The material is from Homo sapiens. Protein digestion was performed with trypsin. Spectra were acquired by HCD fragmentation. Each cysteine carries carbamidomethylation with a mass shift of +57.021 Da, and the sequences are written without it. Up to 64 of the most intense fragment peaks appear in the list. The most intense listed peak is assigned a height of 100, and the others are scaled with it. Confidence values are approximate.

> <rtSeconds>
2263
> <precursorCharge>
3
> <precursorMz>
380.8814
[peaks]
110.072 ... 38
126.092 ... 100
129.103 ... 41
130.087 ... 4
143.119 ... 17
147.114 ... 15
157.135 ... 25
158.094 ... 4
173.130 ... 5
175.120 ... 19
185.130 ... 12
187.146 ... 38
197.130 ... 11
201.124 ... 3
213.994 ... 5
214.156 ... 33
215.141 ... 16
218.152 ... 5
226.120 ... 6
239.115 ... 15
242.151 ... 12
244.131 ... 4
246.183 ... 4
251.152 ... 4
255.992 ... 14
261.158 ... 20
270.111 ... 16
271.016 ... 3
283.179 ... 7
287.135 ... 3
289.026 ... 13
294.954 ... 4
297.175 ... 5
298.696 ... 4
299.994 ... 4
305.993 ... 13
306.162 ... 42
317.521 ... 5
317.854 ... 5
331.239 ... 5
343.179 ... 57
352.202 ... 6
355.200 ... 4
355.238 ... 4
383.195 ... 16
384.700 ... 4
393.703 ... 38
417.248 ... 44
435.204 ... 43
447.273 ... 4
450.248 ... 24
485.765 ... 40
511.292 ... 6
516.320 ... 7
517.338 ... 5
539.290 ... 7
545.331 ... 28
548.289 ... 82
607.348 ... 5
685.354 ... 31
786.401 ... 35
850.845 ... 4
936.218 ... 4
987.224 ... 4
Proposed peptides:
* (ac)-KALTHLEMR (0.80)
* K(ac)ALTHLEMR (0.20)
Same sequence; the site is what is uncertain.
Protein: Metastasis-associated protein MTA2 (MTA2, O94776) | Species: Homo sapiens | Measured neutral mass: 1139.622 Da
Fragment assignments under the best match: imm H = 110.072; a1 = 143.119; int. AL-CO = 157.135; y1-NH3 = 158.094; y1 = 175.120; int. AL = 185.130; int. LT-CO = 187.146; int. LT-H2O = 197.130; a2 = 214.156; int. LT = 215.141; int. TH = 239.115; b2 = 242.151; int. HL = 251.152; b5++ = 297.175; y2 = 306.162; y5++ = 343.179; int. LTH = 352.202; b3 = 355.238; y6-H2O++ = 384.700; y6++ = 393.703; y3 = 435.204; y7++ = 450.248; y8++ = 485.765; y4 = 548.289; y5 = 685.354; y6 = 786.401